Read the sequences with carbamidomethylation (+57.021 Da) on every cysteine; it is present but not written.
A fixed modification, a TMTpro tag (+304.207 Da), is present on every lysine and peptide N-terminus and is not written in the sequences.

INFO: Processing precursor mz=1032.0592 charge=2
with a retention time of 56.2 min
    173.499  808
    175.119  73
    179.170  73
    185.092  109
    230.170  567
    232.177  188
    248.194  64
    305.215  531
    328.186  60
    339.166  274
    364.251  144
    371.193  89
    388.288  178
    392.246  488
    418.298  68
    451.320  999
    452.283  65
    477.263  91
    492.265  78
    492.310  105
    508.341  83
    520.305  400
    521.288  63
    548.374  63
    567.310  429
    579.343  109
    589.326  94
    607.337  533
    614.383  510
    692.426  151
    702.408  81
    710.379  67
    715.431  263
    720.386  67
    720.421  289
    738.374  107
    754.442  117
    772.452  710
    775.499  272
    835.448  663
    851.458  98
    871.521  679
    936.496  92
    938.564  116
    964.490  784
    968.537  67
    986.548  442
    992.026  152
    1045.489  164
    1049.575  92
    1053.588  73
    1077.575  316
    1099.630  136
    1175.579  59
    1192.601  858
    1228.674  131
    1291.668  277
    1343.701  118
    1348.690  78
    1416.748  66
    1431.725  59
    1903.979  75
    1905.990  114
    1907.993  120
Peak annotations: y1 +K (451.32); y2 +Y (614.38); y3 +T (715.43); y4 +G (772.45); y5 +V (871.52); y6 +D (986.55); y7 +I (1099.63); y8 +E (1228.67); y9 +D (1343.70); b1 +S (392.25); b2 +Q (520.31); b3 +S (607.34); b4 +I (720.42); b5 +D (835.45); b6 +E (964.49); b7 +I (1077.58); b8 +D (1192.60); b9 +V (1291.67); b10 +G (1348.69); y4-H2O (754.44); y6-H2O (968.54); y10-NH3++ (720.39); b3-H2O (589.33); b4-H2O (702.41); b8-NH3 (1175.58); b11-H2O (1431.73); a1 (364.25); a2 (492.31); a3 (579.34); a4 (692.43); a6 (936.50); a7 (1049.58); internal-IDV (328.19); cleaved tag (305.22)
Plausible peptides:
  SQSIDEIDVGTYK [99%]
PTMs: only the fixed ones; Elemental formula: C78[13C]14H149N17[15N]4O31; Explained intensity: 69%; Cleavages seen: 12 of 12; Measured neutral mass: 2062.104 Da

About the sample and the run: Sample: Rattus norvegicus. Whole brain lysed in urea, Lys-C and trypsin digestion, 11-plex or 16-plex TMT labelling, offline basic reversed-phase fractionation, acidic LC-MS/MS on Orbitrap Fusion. Proteins were cut into peptides with trypsin. The instrument was Orbitrap Fusion, and the fragmentation method was HCD.